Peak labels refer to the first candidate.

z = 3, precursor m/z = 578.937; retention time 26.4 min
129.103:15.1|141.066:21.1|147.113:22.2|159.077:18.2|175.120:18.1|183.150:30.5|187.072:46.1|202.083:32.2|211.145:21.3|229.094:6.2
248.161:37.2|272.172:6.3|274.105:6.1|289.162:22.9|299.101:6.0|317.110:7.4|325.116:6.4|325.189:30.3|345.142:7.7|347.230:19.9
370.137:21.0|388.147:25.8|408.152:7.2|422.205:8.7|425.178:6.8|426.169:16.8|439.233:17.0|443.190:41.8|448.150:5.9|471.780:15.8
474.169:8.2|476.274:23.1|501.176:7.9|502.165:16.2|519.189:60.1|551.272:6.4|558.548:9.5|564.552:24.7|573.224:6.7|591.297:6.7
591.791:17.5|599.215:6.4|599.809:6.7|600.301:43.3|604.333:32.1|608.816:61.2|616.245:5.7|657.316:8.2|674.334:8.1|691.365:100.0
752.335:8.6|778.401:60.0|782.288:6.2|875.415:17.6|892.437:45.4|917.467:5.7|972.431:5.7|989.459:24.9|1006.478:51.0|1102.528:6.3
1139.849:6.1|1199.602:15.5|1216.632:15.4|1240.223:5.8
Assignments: 691.37 = y6, 608.82 = y11²⁺, 519.19 = b5, 778.40 = y7, 1006.48 = y9, 187.07 = b2, 892.44 = y8, 600.30 = y11-NH3²⁺, 248.16 = y2, 202.08 = SN internal, 604.33 = y5, 183.15 = PL-CO internal, 325.19 = PLN internal, 388.15 = b4, 989.46 = y9-NH3, 476.27 = y4, 147.11 = y1, 211.15 = PL internal, 370.14 = b4-H2O, 347.23 = y3, 159.08 = a2, 875.42 = y8-NH3, 439.23 = PLNN internal, 502.17 = b5-NH3, 1199.60 = y11-NH3, 1216.63 = y11, 129.10 = y1-H2O, 674.33 = y12²⁺, 501.18 = b5-H2O, 345.14 = SQE internal, 317.11 = DSN internal, 599.81 = y11-H2O²⁺, 599.22 = b6-NH3, 229.09 = NN internal, 274.11 = b3, 299.10 = DSN-H2O internal, 448.15 = DSNM internal, 616.25 = b6
Best hit: ADSNMPLNNSSQEVTK 0.99
Bonds covered: 14 of 15
Source protein: Uncharacterized protein C3orf62 (C3orf62, Q6ZUJ4)
Residues: 158-173
Measured neutral mass: 1733.789 Da
Order not shown by the fragments: A1-D2

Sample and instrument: Species of origin: Homo sapiens. The digesting enzyme was trypsin. Precursor fragmentation: HCD.